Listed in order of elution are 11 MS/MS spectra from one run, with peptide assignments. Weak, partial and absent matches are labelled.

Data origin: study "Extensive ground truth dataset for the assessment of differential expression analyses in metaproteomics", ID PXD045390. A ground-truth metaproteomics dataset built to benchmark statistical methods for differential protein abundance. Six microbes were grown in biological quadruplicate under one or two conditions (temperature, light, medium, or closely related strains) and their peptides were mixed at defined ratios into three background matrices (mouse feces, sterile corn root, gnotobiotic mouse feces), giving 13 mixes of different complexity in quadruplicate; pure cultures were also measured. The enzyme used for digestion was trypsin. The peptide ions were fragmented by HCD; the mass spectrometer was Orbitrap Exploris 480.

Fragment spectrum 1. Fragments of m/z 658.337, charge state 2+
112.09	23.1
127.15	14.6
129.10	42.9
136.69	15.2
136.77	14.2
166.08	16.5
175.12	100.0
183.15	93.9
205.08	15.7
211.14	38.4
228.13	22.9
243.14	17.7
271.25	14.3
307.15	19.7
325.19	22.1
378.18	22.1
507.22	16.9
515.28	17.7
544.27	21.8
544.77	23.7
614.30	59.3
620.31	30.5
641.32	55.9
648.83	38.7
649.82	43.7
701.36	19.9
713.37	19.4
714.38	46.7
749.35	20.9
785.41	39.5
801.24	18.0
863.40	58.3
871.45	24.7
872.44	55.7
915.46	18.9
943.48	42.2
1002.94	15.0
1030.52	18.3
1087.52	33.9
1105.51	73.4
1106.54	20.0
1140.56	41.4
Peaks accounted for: 307.15 = y(2)+ +C[Carbamidomethyl]K, 378.18 = y(3)+ +A, 507.22 = y(4)+ +E, 620.31 = y(5)+ +L, 749.35 = y(6)+ +E, 863.40 = y(7)+ +N, 1105.51 = y(9)+ +NK, 211.14 = b(2)+ +PI, 325.19 = b(3)+ +N, 129.10 = y(1)-H2O+, 1087.52 = y(9)-H2O+, 544.27 = y(9)-H2O++, 544.77 = y(9)-NH3++, 183.15 = a(2)+, 649.82 = p-NH3++
ID: PINKNELEAC[Carbamidomethyl]K, probability 0.99
Modifications: carbamidomethylation on C10; Chemical formula: C55H94N16O19S; Calculated monoisotopic mass: 1314.6602 Da; Intensity explained: 41%; Stretches of unproven order: P1-I2, C10-K11

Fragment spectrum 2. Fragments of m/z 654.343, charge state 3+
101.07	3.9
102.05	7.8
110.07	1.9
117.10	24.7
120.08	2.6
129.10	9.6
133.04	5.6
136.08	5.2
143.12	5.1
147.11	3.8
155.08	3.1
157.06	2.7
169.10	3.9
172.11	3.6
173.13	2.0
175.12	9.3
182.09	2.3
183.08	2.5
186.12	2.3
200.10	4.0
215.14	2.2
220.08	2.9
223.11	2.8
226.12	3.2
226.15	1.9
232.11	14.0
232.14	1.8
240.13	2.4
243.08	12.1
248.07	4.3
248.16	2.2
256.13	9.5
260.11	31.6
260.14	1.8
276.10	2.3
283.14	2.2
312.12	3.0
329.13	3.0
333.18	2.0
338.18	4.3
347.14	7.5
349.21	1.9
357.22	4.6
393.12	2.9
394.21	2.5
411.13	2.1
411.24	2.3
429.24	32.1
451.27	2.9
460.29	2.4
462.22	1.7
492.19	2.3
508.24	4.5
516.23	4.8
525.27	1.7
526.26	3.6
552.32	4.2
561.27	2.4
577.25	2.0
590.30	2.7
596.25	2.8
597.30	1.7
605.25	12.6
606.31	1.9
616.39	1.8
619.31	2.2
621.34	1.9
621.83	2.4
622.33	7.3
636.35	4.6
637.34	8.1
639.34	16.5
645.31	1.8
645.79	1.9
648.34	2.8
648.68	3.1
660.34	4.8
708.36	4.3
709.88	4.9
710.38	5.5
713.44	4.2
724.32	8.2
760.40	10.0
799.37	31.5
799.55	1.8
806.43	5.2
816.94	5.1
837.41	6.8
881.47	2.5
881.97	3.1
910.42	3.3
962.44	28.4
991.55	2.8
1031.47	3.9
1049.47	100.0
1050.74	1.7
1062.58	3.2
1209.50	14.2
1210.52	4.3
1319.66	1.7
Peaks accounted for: 147.11 = y(1)+ +K, 248.16 = y(2)+ +T, 349.21 = y(3)+ +T, 606.31 = y(5)+ +QE, 806.43 = y(7)+ +SI, 991.55 = y(8)+ +K[Carbamidomethyl], 1062.58 = y(9)+ +A, 1319.66 = y(11)+ +EQ, 660.34 = y(11)++, 709.88 = y(12)++ +V, 760.40 = y(13)++ +T, 816.94 = y(14)++ +L, 881.47 = y(15)++ +E, 200.10 = b(2)+ +QA, 621.83 = b(11)++, 129.10 = y(1)-H2O+, 182.09 = b(2)-H2O+, 183.08 = b(2)-NH3+, 312.12 = b(3)-NH3+, 525.27 = b(5)-H2O+, 526.26 = b(5)-NH3+, 101.07 = a(1)+, 172.11 = a(2)+, 648.34 = p-H2O+++, 648.68 = p-NH3+++, 102.05 = imm(E), 710.38 = y(12)++ M+1, 881.97 = y(15)++ M+1
ID: QAELTVEQAK[Carbamidomethyl]SIQETTK, probability 0.40; alternatively something else, probability 0.60

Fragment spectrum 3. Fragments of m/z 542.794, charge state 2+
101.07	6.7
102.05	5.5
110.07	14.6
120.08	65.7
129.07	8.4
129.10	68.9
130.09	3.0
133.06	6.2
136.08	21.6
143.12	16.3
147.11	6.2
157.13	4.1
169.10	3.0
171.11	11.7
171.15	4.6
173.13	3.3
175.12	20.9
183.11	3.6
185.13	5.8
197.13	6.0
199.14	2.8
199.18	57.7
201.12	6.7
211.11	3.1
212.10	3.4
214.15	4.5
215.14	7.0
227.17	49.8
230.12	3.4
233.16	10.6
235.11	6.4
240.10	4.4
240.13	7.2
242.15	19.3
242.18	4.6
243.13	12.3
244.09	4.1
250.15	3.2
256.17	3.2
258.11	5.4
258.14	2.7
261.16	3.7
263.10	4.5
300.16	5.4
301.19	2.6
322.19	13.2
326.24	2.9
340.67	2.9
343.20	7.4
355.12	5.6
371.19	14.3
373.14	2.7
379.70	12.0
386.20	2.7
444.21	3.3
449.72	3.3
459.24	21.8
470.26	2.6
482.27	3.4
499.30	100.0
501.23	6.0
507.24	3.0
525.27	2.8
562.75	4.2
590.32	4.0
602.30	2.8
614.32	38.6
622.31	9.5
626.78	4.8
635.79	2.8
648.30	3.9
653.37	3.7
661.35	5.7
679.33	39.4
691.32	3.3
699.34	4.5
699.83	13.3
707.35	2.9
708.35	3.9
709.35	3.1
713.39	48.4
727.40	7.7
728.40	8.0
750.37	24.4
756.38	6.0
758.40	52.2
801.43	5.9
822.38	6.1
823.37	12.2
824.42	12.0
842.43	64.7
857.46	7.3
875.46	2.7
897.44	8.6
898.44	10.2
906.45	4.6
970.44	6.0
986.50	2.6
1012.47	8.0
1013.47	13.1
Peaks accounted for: 175.12 = y(1)+ +R, 499.30 = y(4)+ +PNL, 614.32 = y(5)+ +D, 713.39 = y(6)+ +V, 842.43 = y(7)+ +E, 129.07 = b(2)+ +AG, 242.15 = b(3)+ +I, 371.19 = b(4)+ +E, 470.26 = b(5)+ +V, 482.27 = y(4)-NH3+, 824.42 = y(7)-H2O+, 101.07 = a(2)+, 214.15 = a(3)+, 343.20 = a(4)+, 300.16 = internal-GIE, 102.05 = imm(E)
ID: AGIEVDPNLR as its M+1 isotope, probability 0.99
Modifications: none; Chemical formula: C46H78N14O16; Calculated monoisotopic mass: 1082.5720 Da; Intensity explained: 30%; Stretches of unproven order: A1-G2, P7-L9

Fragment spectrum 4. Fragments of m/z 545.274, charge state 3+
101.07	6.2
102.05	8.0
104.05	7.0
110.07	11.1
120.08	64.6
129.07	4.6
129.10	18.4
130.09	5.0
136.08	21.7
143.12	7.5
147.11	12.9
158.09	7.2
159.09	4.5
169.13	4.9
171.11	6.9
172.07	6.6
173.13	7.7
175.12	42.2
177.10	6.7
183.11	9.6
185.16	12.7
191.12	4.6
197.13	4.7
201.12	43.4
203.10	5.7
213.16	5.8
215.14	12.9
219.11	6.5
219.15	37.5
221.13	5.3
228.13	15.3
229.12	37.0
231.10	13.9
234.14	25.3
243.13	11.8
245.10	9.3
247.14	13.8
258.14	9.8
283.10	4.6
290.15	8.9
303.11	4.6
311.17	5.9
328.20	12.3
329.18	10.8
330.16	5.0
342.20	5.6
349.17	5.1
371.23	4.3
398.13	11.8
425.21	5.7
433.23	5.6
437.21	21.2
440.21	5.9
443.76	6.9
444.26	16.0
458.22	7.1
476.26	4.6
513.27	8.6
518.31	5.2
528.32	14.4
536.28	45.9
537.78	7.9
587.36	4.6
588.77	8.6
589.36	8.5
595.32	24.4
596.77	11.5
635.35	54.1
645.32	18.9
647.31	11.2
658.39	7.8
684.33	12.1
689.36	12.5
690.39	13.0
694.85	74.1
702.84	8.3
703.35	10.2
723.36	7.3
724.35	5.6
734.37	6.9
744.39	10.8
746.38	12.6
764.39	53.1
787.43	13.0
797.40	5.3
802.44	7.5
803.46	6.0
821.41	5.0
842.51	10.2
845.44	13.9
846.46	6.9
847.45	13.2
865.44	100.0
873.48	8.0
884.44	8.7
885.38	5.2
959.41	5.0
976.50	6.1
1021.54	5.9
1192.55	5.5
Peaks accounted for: 147.11 = y(1)+ +K, 234.14 = y(2)+ +S, 349.17 = y(3)+ +D, 723.36 = y(7)+, 596.77 = y(11)++, 702.84 = y(13)++ +IV, 229.12 = b(2)+ +VE, 342.20 = b(3)+ +I, 129.10 = y(1)-H2O+, 130.09 = y(1)-NH3+, 201.12 = a(2)+, 102.05 = imm(E), 104.05 = imm(M), 110.07 = imm(H), 120.08 = imm(F)
ID: VEIVSMNHGFAVDSK as its M+1 isotope, probability 0.85; alternatively something else, probability 0.15
Modifications: none; Chemical formula: C71H113N19O23S; Calculated monoisotopic mass: 1631.7977 Da; Intensity explained: 20%; Stretches of unproven order: V1-E2, S5-H8, G9-V12

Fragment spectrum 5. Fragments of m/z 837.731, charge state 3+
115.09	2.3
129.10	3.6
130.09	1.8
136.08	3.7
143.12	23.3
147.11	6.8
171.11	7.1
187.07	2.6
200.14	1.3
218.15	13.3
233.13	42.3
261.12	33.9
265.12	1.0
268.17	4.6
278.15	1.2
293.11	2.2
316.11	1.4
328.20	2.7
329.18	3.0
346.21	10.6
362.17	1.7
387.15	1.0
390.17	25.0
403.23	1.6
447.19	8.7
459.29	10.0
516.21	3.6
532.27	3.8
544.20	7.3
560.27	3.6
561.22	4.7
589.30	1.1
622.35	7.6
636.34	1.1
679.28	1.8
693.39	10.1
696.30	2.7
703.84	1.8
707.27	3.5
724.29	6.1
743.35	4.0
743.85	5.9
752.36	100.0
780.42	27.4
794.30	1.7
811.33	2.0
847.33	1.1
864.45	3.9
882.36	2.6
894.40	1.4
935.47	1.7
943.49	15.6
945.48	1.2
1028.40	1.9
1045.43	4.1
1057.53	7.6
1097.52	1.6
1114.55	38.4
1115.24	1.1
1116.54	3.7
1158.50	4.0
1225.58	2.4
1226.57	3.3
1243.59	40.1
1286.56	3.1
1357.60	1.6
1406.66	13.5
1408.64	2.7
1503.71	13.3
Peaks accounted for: 636.34 = y(5)+, 935.47 = y(8)+ +APM, 187.07 = b(2)+ +GE, 316.11 = b(3)+ +E, 387.15 = b(4)+ +A
ID: GEEAVEDEETGKTSIAPMFSINR as its M+1 isotope, probability 0.60; alternatively something else, probability 0.40

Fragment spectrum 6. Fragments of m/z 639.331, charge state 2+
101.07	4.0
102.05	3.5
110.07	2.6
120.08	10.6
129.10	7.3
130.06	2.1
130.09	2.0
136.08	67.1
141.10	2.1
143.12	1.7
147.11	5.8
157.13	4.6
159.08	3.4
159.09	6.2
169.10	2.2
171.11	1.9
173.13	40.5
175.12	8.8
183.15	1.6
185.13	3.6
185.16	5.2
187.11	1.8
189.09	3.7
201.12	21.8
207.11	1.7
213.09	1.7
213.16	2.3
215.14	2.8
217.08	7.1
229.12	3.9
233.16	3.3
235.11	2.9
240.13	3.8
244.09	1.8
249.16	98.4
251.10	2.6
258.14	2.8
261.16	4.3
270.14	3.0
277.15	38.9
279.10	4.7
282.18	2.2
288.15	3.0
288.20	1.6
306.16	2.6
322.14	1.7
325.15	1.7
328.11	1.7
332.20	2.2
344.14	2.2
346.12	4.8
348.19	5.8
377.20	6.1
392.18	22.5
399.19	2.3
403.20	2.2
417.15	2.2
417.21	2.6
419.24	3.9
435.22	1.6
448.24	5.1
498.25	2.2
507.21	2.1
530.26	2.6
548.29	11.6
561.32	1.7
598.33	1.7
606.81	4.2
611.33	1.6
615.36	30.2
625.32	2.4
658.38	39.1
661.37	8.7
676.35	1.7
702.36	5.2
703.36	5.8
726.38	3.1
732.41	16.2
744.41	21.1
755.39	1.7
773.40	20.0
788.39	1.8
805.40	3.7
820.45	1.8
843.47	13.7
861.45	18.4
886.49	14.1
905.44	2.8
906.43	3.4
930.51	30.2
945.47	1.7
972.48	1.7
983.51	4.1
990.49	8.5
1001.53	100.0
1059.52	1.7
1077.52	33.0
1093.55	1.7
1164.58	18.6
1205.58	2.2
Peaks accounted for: 147.11 = y(1)+ +K, 377.20 = y(3)+ +TE, 448.24 = y(4)+ +A, 561.32 = y(5)+ +L, 658.38 = y(6)+ +P, 773.40 = y(7)+ +D, 886.49 = y(8)+ +I, 1164.58 = y(10)+ +YD, 277.15 = b(2)+ +LY, 392.18 = b(3)+ +D, 129.10 = y(1)-H2O+, 130.09 = y(1)-NH3+, 258.14 = y(2)-H2O+, 755.39 = y(7)-H2O+, 249.16 = a(2)+, 157.13 = internal-LA-CO, 185.13 = internal-LA, 201.12 = internal-DI-CO, 213.09 = internal-DP, 229.12 = internal-DI, 251.10 = internal-YD-CO, 279.10 = internal-YD, 282.18 = internal-PLA, 344.14 = internal-DID, 507.21 = internal-YDID, 102.05 = imm(E), 136.08 = imm(Y)
ID: LYDIDPLATEK, probability 0.99
Modifications: none; Chemical formula: C58H92N12O20; Calculated monoisotopic mass: 1276.6551 Da; Intensity explained: 44%; Stretches of unproven order: T9-E10

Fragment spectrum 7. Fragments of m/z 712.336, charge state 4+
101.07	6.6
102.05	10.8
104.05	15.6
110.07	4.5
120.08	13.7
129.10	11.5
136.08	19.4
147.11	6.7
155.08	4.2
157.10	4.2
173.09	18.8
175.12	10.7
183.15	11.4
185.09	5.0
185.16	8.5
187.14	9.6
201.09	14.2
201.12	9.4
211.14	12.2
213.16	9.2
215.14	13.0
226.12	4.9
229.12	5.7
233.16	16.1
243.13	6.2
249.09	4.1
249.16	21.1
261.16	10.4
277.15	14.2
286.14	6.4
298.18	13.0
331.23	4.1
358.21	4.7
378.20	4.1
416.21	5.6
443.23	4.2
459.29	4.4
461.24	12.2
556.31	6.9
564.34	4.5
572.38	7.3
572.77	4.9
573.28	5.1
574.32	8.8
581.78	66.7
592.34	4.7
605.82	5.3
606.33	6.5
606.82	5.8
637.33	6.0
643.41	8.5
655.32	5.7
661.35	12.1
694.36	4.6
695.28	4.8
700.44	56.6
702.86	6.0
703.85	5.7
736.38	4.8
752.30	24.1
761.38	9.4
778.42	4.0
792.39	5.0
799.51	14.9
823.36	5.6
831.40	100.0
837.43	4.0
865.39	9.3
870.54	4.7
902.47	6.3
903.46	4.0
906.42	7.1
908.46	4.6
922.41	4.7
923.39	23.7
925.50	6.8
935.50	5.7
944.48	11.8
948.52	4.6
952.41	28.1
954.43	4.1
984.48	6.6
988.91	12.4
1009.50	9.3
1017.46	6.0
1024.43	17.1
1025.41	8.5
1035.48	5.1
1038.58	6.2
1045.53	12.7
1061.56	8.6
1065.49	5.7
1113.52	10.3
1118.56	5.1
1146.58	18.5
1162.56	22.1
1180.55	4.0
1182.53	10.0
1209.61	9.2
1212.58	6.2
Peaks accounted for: 147.11 = y(1)+ +K, 331.23 = y(3)+ +AI, 459.29 = y(4)+ +Q, 572.38 = y(5)+ +I, 643.41 = y(6)+ +A, 700.44 = y(7)+ +G, 799.51 = y(8)+ +V, 870.54 = y(9)+ +A, 201.09 = b(2)+ +AE, 923.39 = b(17)++, 988.91 = b(18)++ +M, 1024.43 = b(19)++ +A, 129.10 = y(1)-H2O+, 173.09 = a(2)+, 101.07 = imm(Q), 102.05 = imm(E), 104.05 = imm(M), 110.07 = imm(H), 136.08 = imm(Y)
ID: AEN[Deamidated]GGKDIC[Carbamidomethyl]ALYAHNDDMAVGAIQAIK, probability 0.70; alternatively AENGGKDIC[Carbamidomethyl]ALYAHN[Deamidated]DDMAVGAIQAIK, probability 0.15; alternatively something else, probability 0.15
The fragments leave the site open.

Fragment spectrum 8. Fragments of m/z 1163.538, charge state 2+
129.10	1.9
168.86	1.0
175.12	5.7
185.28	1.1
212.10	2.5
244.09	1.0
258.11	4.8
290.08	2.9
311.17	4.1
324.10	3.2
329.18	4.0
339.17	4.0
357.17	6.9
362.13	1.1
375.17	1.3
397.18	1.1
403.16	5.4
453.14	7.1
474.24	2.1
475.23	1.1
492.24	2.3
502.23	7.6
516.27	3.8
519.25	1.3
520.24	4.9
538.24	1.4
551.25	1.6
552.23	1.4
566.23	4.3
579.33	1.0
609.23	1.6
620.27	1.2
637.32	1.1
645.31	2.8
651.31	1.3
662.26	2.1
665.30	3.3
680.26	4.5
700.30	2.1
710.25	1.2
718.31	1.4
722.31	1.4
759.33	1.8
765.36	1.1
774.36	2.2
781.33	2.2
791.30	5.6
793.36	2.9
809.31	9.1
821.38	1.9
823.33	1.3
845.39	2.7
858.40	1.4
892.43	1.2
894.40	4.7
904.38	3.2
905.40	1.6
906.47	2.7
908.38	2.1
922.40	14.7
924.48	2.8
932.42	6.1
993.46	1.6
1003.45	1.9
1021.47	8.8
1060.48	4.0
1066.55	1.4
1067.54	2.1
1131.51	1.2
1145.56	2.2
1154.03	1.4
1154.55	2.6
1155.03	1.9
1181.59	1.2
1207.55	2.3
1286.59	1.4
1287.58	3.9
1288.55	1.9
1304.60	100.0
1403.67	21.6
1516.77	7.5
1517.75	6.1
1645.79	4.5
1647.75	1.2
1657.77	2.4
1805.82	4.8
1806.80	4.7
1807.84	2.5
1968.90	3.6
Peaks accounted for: 175.12 = y(1)+ +R, 516.27 = y(4)+ +GFH, 645.31 = y(5)+ +E, 774.36 = y(6)+ +E, 845.39 = y(7)+ +A, 932.42 = y(8)+ +S, 1060.48 = y(9)+ +Q, 1207.55 = y(10)+ +F, 1304.60 = y(11)+ +P, 1403.67 = y(12)+ +V, 1516.77 = y(13)+ +I, 1645.79 = y(14)+ +E, 1805.82 = y(15)+ +C[Carbamidomethyl], 1968.90 = y(16)+ +Y, 258.11 = b(3)+ +EAG, 357.17 = b(4)+ +V, 520.24 = b(5)+ +Y, 680.26 = b(6)+ +C[Carbamidomethyl], 809.31 = b(7)+ +E, 922.40 = b(8)+ +I, 1021.47 = b(9)+ +V, 1286.59 = y(11)-H2O+, 1287.58 = y(11)-NH3+, 894.40 = y(15)-H2O++, 339.17 = b(4)-H2O+, 502.23 = b(5)-H2O+, 662.26 = b(6)-H2O+, 791.30 = b(7)-H2O+, 904.38 = b(8)-H2O+, 1003.45 = b(9)-H2O+, 329.18 = a(4)+, 492.24 = a(5)+, 993.46 = a(9)+, 1154.03 = p-H2O++, 290.08 = internal-C[Carbamidomethyl]E, 324.10 = internal-YC[Carbamidomethyl], 403.16 = internal-C[Carbamidomethyl]EI, 453.14 = internal-YC[Carbamidomethyl]E, 566.23 = internal-YC[Carbamidomethyl]EI
ID: EAGVYC[Carbamidomethyl]EIVPFQSAEEGFHR as its M+1 isotope, probability 0.99
Modifications: carbamidomethylation on C6; Chemical formula: C103H149N27O33S; Calculated monoisotopic mass: 2324.0532 Da; Intensity explained: 76%; Stretches of unproven order: E1-G3, G17-H19

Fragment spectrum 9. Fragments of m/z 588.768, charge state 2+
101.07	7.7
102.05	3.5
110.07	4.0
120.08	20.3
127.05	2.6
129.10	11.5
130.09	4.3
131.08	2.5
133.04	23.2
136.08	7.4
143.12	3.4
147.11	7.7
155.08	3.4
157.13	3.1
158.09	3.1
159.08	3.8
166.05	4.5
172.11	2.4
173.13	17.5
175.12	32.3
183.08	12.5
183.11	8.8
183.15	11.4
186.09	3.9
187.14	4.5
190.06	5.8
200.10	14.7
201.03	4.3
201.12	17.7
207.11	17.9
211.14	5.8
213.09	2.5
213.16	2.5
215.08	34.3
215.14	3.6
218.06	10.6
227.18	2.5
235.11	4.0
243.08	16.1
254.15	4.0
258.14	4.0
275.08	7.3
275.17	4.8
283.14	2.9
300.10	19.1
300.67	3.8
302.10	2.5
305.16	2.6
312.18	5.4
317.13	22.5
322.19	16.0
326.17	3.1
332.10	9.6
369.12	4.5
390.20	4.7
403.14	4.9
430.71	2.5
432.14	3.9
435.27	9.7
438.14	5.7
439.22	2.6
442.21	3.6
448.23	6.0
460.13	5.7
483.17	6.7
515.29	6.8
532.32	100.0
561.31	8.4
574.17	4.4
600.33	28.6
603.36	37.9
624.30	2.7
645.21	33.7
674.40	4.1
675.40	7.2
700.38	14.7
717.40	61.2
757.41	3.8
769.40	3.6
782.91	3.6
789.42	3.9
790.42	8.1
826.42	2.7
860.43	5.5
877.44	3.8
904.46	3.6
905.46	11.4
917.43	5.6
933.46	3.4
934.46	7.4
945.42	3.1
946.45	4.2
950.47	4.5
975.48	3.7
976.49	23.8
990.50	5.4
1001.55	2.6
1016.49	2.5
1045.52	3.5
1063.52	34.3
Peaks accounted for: 175.12 = y(1)+ +R, 322.19 = y(2)+ +F, 435.27 = y(3)+ +L, 532.32 = y(4)+ +P, 603.36 = y(5)+ +A, 717.40 = y(6)+ +N, 877.44 = y(7)+ +C[Carbamidomethyl], 439.22 = y(7)++, 934.46 = y(8)+ +G, 243.08 = b(2)+ +C[Pyro-carbamidomethyl]V, 300.10 = b(3)+ +G, 460.13 = b(4)+ +C[Carbamidomethyl], 574.17 = b(5)+ +N, 645.21 = b(6)+ +A, 158.09 = y(1)-NH3+, 305.16 = y(2)-NH3+, 515.29 = y(4)-NH3+, 700.38 = y(6)-NH3+, 430.71 = y(7)-NH3++, 917.43 = y(8)-NH3+, 215.08 = a(2)+, 432.14 = a(4)+, 183.15 = internal-PL-CO, 186.09 = internal-NA, 190.06 = internal-GC[Carbamidomethyl]-CO, 211.14 = internal-PL, 218.06 = internal-GC[Carbamidomethyl], 275.08 = internal-C[Carbamidomethyl]N, 283.14 = internal-NAP, 317.13 = internal-VGC[Carbamidomethyl], 332.10 = internal-GC[Carbamidomethyl]N, 403.14 = internal-GC[Carbamidomethyl]NA, 120.08 = imm(F), 133.04 = imm(C(cam))
ID: C[Pyro-carbamidomethyl]VGC[Carbamidomethyl]NAPLFR, probability 0.75; alternatively something else, probability 0.25

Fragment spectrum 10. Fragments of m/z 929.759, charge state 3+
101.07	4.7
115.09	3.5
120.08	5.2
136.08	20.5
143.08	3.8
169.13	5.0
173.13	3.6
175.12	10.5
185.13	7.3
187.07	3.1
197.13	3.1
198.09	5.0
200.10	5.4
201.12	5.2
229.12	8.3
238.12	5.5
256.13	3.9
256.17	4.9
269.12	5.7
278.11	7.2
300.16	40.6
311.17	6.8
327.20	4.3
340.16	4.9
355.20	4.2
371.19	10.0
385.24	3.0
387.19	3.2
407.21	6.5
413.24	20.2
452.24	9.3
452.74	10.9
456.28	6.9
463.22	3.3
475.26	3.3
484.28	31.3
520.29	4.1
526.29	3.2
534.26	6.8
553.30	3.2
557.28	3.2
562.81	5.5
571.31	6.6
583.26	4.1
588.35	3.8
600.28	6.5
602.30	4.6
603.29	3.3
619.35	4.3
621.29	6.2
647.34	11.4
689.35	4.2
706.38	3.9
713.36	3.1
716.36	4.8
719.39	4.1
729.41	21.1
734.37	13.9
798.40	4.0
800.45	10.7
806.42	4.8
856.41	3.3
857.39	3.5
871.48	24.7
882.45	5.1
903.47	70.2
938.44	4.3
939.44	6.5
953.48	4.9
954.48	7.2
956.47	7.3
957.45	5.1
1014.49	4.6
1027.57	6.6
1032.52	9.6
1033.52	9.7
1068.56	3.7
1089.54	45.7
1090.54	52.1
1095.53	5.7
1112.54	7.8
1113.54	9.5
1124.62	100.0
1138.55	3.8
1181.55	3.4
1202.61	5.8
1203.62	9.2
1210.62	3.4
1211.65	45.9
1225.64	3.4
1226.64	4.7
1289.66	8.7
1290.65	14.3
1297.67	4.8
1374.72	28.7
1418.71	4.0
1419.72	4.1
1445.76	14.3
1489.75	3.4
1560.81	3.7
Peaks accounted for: 175.12 = y(1)+ +R, 475.26 = y(4)+ +ATQ, 588.35 = y(5)+ +L, 719.39 = y(6)+ +M, 882.45 = y(7)+ +Y, 953.48 = y(8)+ +A, 1181.55 = y(21)++, 278.11 = b(3)+ +GGY, 956.47 = y(17)-H2O++, 101.07 = imm(Q), 120.08 = imm(F), 136.08 = imm(Y), 954.48 = y(8)+ M+1
ID: GGYFSSEEDASAFKDELAYMLATQR as its M+1 isotope, probability 0.75; alternatively something else, probability 0.25

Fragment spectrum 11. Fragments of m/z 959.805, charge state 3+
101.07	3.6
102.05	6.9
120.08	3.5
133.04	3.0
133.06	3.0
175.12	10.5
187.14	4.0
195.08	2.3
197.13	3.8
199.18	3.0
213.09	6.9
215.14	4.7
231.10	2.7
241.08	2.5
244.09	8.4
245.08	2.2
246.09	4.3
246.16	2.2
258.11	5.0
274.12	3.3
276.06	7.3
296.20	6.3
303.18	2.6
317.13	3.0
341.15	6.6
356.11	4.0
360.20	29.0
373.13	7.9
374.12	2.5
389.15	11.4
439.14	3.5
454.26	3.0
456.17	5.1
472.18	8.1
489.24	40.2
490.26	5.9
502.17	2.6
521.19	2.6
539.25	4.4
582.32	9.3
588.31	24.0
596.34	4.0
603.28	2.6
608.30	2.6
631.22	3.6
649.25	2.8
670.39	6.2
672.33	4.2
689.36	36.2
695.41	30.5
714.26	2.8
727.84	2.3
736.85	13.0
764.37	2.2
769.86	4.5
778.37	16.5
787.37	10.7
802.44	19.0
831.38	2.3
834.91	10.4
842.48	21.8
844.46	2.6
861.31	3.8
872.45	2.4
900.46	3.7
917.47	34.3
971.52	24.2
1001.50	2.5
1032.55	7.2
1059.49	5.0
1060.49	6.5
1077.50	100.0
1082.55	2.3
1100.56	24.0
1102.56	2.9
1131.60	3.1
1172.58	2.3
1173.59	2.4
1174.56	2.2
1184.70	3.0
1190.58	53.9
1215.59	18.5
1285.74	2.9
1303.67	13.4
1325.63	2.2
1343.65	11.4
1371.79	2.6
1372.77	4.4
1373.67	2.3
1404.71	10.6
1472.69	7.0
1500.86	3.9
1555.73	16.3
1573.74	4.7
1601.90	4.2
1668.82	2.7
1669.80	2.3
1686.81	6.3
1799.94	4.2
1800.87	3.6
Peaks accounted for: 175.12 = y(1)+ +R, 303.18 = y(2)+ +Q, 360.20 = y(3)+ +G, 489.24 = y(4)+ +E, 588.31 = y(5)+ +V, 689.36 = y(6)+ +T, 802.44 = y(7)+ +L, 917.47 = y(8)+ +D, 1077.50 = y(9)+ +C[Carbamidomethyl], 539.25 = y(9)++, 1190.58 = y(10)+ +I, 1303.67 = y(11)+ +L, 1404.71 = y(12)+ +T, 197.13 = b(2)+ +VP, 296.20 = b(3)+ +V, 454.26 = b(5)+ +GT, 582.32 = b(6)+ +Q, 695.41 = b(7)+ +I, 842.48 = b(8)+ +F, 971.52 = b(9)+ +E, 1100.56 = b(10)+ +E, 1215.59 = b(11)+ +D, 1343.65 = b(12)+ +Q, 1472.69 = b(13)+ +E, 1573.74 = b(14)+ +T, 1686.81 = b(15)+ +L, 672.33 = y(6)-NH3+, 1059.49 = y(9)-H2O+, 1172.58 = y(10)-H2O+, 1082.55 = b(10)-H2O+, 1325.63 = b(12)-H2O+, 1555.73 = b(14)-H2O+, 1668.82 = b(15)-H2O+, 1669.80 = b(15)-NH3+, 187.14 = internal-TL-CO, 213.09 = internal-ET-H2O, 215.14 = internal-TL, 231.10 = internal-ET, 244.09 = internal-DQ, 245.08 = internal-ED, 258.11 = internal-QE, 274.12 = internal-IC[Carbamidomethyl], 276.06 = internal-C[Carbamidomethyl]D, 373.13 = internal-EDQ, 389.15 = internal-IC[Carbamidomethyl]D, 502.17 = internal-EEDQ, 521.19 = internal-FEED, 596.34 = internal-PVGTQI, 101.07 = imm(Q), 102.05 = imm(E), 120.08 = imm(F), 133.04 = imm(C(cam)), 1173.59 = y(10)-H2O+ M+1
ID: VPVGTQIFEEDQETLIC[Carbamidomethyl]DLTVEGQR as its M+1 isotope, probability 0.85; alternatively PVVGTQIFEEDQETLIC[Carbamidomethyl]DLTVEGQR as its M+1 isotope, probability 0.15
The order of two neighbouring residues is in doubt.
Modifications: carbamidomethylation on C17; Chemical formula: C123H198N32O45S; Calculated monoisotopic mass: 2875.3910 Da; Intensity explained: 77%; Stretches of unproven order: V1-P2, G4-T5